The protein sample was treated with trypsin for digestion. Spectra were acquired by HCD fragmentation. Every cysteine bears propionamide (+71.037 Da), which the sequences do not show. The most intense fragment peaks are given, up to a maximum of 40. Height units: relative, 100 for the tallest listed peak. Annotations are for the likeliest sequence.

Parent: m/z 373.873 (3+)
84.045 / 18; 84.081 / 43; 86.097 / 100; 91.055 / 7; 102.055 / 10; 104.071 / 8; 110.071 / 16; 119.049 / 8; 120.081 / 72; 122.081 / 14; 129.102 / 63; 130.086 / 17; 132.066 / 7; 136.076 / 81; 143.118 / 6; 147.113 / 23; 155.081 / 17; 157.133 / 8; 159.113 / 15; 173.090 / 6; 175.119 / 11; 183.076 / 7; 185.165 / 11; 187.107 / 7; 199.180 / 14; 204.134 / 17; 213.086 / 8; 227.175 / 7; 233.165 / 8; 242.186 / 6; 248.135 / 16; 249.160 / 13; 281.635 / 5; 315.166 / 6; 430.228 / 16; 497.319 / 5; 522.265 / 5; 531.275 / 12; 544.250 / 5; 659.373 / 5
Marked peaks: 147.113 -> y1 +K, 204.134 -> y2 +G, 430.228 -> y4 +PE, 531.275 -> y5 +T, 659.373 -> y6 +K, 129.102 -> y1-H2O, 130.086 -> y1-NH3, 187.107 -> y2-NH3, 315.166 -> y3-H2O, 183.076 -> b2-H2O, 102.055 -> a1, 173.090 -> a2, 242.186 -> int(LK), 84.045 -> imm E-H2O, 84.081 -> imm K-NH3, 86.097 -> imm L/I, 120.081 -> imm F
Likeliest peptide: EAFLKTPEGK (99%)
Molecular formula: C51H82N12O16 | Calculated monoisotopic mass: 1118.5972 Da | Bonds covered: 5 of 9 | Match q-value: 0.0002